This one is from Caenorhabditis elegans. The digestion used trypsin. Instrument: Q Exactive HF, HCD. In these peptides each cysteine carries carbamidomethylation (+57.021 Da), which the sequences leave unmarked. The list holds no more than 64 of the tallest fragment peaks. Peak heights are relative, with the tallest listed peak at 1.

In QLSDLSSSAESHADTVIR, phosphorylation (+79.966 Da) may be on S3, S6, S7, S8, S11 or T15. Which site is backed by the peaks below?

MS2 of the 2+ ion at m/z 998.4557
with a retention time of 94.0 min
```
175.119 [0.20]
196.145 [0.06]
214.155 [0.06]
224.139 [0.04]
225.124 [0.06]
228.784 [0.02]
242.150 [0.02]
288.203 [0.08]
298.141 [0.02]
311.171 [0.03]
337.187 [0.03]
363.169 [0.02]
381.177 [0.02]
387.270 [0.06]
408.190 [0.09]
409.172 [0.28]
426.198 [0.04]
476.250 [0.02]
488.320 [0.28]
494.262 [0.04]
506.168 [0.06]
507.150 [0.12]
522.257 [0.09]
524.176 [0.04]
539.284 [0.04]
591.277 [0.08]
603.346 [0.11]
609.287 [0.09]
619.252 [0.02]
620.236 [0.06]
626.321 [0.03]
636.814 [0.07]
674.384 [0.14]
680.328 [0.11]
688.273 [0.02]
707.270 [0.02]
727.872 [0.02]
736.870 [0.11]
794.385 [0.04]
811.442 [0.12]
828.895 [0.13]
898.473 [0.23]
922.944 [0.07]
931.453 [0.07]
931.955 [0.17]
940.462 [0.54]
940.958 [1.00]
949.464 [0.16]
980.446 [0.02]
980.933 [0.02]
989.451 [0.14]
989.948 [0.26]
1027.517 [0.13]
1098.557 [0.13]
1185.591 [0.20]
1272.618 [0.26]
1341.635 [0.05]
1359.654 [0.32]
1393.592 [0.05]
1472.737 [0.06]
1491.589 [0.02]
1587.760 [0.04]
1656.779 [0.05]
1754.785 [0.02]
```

The location is S3: QLS(+79.97)DLSSSAESHADTVIR. The ions y13++ at 680.328, y14++ at 736.870 and y13 at 1359.654 fit S3 and not S6. Take y13++ at 680.328, y12 at 1272.618 and y13 at 1359.654: this evidence fits S3 and not S7. y11 at 1185.591, y12 at 1272.618 and y13 at 1359.654 will fit S3 but will not fit S8.

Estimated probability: 99%
Annotated peaks: 175.119 (y1); 214.155 (a2); 224.139 (b2-H2O); 225.124 (b2-NH3); 242.150 (b2); 288.203 (y2); 311.171 (b3-H3PO4); 387.270 (y3); 426.198 (b4-H3PO4); 488.320 (y4); 506.168 (b4-H2O); 507.150 (b4-NH3); 524.176 (b4); 539.284 (b5-H3PO4); 603.346 (y5); 619.252 (b5-H2O); 620.236 (b5-NH3); 626.321 (b6-H3PO4); 636.814 (y12++); 674.384 (y6); 680.328 (y13++); 707.270 (b6-NH3); 727.872 (y14-H2O++); 736.870 (y14++); 794.385 (y15++); 811.442 (y7); 828.895 (y16-H3PO4++); 898.473 (y8); 949.464 (p-H3PO4++); 989.451 (p-H2O++); 989.948 (p-NH3++); 1027.517 (y9); 1098.557 (y10); 1185.591 (y11); 1272.618 (y12); 1341.635 (y13-H2O); 1359.654 (y13); 1472.737 (y14); 1587.760 (y15); 1656.779 (y16-H3PO4)